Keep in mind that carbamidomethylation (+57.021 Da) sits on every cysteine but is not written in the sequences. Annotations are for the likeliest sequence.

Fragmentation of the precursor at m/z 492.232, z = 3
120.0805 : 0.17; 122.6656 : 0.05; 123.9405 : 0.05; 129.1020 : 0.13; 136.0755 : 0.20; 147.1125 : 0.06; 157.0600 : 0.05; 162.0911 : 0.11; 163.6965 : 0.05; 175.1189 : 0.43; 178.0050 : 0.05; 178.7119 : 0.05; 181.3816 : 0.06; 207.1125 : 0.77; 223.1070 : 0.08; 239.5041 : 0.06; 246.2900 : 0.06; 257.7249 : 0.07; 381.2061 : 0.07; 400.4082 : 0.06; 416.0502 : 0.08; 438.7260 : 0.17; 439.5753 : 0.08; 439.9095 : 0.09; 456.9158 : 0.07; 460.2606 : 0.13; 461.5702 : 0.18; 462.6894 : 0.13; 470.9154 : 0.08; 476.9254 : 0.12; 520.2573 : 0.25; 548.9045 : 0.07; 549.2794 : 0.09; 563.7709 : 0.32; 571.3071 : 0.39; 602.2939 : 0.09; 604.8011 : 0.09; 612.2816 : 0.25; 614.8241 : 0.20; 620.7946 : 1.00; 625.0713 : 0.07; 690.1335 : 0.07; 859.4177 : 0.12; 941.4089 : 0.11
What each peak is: 620.7946 = y11 2+, 207.1125 = a2, 175.1189 = y1, 563.7709 = y10 2+, 612.2816 = y11-NH3 2+, 520.2573 = y9 2+, 136.0755 = immonium Y, 438.7260 = y8 2+, 120.0805 = immonium F, 859.4177 = y8-NH3, 549.2794 = y4
Match: SFNSYGGGRPYNR (99%)
Calculated mass: 1473.6749 Da; Share of listed intensity explained: 55%; Bonds covered: 6 of 12; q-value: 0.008

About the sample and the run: Digestion: trypsin. MS instrument: Orbitrap Fusion.